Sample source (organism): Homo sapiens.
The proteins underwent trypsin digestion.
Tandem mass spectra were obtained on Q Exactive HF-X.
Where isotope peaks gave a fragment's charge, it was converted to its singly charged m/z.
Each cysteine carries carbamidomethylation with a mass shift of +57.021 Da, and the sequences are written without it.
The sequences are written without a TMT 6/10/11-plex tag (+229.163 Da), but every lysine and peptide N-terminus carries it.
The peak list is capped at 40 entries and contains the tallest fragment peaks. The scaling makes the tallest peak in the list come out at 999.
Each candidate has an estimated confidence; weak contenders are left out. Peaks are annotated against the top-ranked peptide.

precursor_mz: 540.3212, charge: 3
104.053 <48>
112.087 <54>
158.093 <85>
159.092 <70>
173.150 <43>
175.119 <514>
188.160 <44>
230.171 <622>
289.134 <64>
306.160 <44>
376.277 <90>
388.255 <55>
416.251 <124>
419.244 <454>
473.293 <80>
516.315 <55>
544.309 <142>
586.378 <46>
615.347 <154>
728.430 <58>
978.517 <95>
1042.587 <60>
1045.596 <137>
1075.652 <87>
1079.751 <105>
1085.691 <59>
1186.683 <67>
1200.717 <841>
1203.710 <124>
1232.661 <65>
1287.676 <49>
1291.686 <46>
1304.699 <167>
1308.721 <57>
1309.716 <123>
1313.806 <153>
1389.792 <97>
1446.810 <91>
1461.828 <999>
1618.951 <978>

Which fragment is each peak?
1618.95 precursor; 1200.72 b6; 230.17 intact tag; 175.12 y1; 419.24 y3; 615.35 b3; 1313.81 b7; 544.31 b2; 416.25 b1; 1203.71 y8; 1075.65 y7; 158.09 y1-NH3; 473.29 internal-KD; 159.09 imm(W); 1186.68 y8-NH3; 289.13 y2-NH3; 1085.69 b5; 728.43 b4; 516.32 a2; 388.26 a1; 112.09 imm(R-NH3); 104.05 imm(M); 586.38 internal-IKD; 306.16 y2

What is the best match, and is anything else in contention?
WQAIKDLMR (0.99)

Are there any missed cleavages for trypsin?
No cut occurred after K5, so the count is 1.

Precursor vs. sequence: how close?
The calculated m/z is 540.3216, so the error is -0.8 ppm.

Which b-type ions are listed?
b1, b2, b3, b4, b5, b6 and b7.

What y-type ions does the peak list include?
y1, y2, y3, y7 and y8.